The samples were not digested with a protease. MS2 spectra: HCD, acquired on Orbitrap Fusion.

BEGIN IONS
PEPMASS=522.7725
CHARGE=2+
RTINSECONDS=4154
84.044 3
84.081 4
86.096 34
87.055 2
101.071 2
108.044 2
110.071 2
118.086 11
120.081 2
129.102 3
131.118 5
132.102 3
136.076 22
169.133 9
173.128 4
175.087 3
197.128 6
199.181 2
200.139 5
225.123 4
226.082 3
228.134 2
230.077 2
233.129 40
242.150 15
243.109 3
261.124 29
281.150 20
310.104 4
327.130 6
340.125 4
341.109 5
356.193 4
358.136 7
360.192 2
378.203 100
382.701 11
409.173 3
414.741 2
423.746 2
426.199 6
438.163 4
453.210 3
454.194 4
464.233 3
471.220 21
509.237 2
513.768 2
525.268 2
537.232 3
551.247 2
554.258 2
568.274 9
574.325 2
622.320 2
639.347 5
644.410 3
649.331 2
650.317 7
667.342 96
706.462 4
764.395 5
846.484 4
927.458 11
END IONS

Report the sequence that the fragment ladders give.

The precursor is at m/z 522.7725, its charge is 2+, and its neutral mass is 1043.530 Da.

y-ion series, C-terminus onward, starting at 19.018 (water plus a proton):
y1 118.086: +99.068 = V
y2 281.150: +163.064 = Y
y3 378.203: +97.053 = P
y5 574.325: +196.122 = a gap consistent with P + V
Gap between the last y ion and the whole peptide (MH+): 470.21 = unidentified residues

b series | from N-terminus | start H+ (1.007):
b2 242.150: +241.143 = a gap consistent with L/I + Q
b3 356.193: +114.043 = N
b4 471.220: +115.027 = D
b5 568.274: +97.054 = P
b6 667.342: +99.068 = V
b7 764.395: +97.053 = P
b8 927.458: +163.063 = Y
Last b -> MH+ - H2O (whole peptide): 99.07 = V

What the steps support is {241.143}NDPVPYV; they leave the rest open.

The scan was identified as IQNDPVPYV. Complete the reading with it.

The gap of 241.143 is IQ, calculated 241.143.
Peptide mass: 1043.529 Da (calculated).

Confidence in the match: near certain, 99%
Labelled peaks: Imm-Q-NH3 = 84.044, Imm-L/I = 86.096, Imm-N = 87.055, Imm-Q = 101.071, y1 = 118.086, Imm-Y = 136.076, internal PV-CO = 169.133, internal PV = 197.128, b2-NH3 = 225.123, internal ND = 230.077, internal PY-CO = 233.129, b2 = 242.150, internal QN = 243.109, internal PY = 261.124, y2 = 281.150, internal NDP = 327.130, b3 = 356.193, internal QND = 358.136, y3-H2O = 360.192, y3 = 378.203, internal NDPV = 426.199, b4-H2O = 453.210, b4-NH3 = 454.194, b4 = 471.220, p-H2O++ = 513.768, b5-NH3 = 551.247, b5 = 568.274, y5 = 574.325, a6 = 639.347, b6-H2O = 649.331, b6-NH3 = 650.317, b6 = 667.342, b7 = 764.395, b8 = 927.458